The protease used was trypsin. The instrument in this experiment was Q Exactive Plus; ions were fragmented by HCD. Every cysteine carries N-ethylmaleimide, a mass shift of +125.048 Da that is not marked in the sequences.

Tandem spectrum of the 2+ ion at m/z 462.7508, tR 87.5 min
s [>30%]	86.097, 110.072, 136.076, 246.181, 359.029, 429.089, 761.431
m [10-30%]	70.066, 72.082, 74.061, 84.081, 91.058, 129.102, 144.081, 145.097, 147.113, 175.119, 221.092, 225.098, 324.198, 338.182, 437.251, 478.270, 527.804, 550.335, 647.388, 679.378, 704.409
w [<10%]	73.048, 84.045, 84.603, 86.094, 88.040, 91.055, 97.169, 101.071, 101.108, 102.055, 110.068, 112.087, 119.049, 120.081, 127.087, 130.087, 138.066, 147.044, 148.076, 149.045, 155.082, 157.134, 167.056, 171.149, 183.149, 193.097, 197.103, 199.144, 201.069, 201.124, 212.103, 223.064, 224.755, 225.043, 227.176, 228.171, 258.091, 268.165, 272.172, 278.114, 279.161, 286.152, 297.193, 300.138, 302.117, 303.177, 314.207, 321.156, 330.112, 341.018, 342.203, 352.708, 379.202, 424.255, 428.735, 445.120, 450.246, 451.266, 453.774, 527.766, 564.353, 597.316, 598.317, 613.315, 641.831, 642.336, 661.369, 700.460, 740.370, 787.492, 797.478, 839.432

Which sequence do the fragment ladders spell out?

For the precursor at m/z 462.7508 in charge state 2+, the neutral mass is 923.487 Da.

y fragments, read from the C-terminus, starting with one water and one proton (19.018):
y1 175.119: +156.101 = R
y2 338.182: +163.063 = Y
y3 437.251: +99.069 = V
y4 550.335: +113.084 = L/I
y5 647.388: +97.053 = P
y6 704.409: +57.021 = G
y7 761.431: +57.022 = G
Remainder from the last y ion to MH+: 163.06 = Y

b ions, from the N-terminus, starting at a proton (1.007):
b2 221.092: +220.085 = a gap that fits G + Y (order open)
b3 278.114: +57.022 = G

Match = YGGPLVYR, mass (calc.) = 923.487 Da. The mass differences alone cannot distinguish L from I.

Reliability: firm, 99%
Peak identities:
136.076 → imm. Y
761.431 → y7
86.097 → imm. L/I
72.082 → imm. V
324.198 → y5++
704.409 → y6
221.092 → b2
70.066 → imm. P
338.182 → y2
437.251 → y3
647.388 → y5
550.335 → y4
175.119 → y1
193.097 → a2
278.114 → b3
352.708 → y6++
112.087 → imm. R-NH3
268.165 → GPL internal
321.156 → y2-NH3
212.103 → GGP internal
Another precursor seems to contribute: HSILLDVK, charge 2, m/z 462.78; its peaks: y1 147.113, b2 225.098, y2 246.181, b4 451.266, b5 564.353, b6 679.378, y6 700.460, y7 787.492